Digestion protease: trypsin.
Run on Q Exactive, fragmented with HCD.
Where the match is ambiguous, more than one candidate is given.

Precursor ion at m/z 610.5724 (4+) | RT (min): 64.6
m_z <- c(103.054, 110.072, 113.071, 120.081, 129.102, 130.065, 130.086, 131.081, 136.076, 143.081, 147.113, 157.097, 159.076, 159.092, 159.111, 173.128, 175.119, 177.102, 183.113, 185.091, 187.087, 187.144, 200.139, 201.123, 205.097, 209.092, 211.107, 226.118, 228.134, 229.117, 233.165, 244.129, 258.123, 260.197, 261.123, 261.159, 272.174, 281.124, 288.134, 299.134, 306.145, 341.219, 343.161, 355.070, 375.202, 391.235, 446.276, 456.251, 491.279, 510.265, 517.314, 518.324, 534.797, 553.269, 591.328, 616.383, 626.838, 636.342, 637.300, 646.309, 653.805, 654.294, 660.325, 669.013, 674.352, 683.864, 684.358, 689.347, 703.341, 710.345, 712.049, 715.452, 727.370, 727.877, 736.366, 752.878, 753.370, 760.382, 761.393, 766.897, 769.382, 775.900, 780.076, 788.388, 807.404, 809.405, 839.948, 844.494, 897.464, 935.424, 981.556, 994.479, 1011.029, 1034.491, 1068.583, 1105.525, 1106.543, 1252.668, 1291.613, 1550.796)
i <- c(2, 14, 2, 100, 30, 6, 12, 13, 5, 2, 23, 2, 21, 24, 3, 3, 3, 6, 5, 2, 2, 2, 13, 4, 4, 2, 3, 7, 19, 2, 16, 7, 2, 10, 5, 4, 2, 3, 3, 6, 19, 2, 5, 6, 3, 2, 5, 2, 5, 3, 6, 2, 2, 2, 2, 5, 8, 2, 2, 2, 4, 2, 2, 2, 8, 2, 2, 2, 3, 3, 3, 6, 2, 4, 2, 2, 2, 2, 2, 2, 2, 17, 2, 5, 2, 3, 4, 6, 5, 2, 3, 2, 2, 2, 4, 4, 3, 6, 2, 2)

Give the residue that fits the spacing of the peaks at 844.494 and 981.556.
Difference 137.062, in line with histidine (H) (residue mass 137.059).

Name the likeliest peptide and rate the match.
TGFINLDKPSNPSSHEVVAWIK
Confidence: almost certain

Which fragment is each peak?
mz,ion
120.081,Imm-F
129.102,y1-H2O
159.092,Imm-W
147.113,y1
159.076,b2
228.134,internal IN
306.145,b3
775.900,y14++
233.165,internal FI-CO
110.072,Imm-H
131.081,a2
200.139,internal IN-CO
130.086,y1-NH3
260.197,y2
674.352,y18+++
626.838,y11++
244.129,internal DK
715.452,y6
844.494,y7
1252.668,y11
517.314,y4
177.102,internal GF-CO
299.134,internal PSN
491.279,y8++
446.276,y3
897.464,y16++
343.161,internal NLD
616.383,y5
1068.583,y9
205.097,internal GF
201.123,internal LD-CO
839.948,y15++
261.159,internal FI
375.202,internal FIN
712.049,y19+++
981.556,y8
288.134,b3-H2O
281.124,internal PSN-H2O
1550.796,y14
258.123,internal AW
1011.029,y18++
636.342,y17+++
766.897,y14-H2O++
185.091,internal PS
683.864,y12++
780.076,y21+++
727.370,y13++
229.117,internal LD
534.797,y9++
341.219,internal INL
157.097,internal PS-CO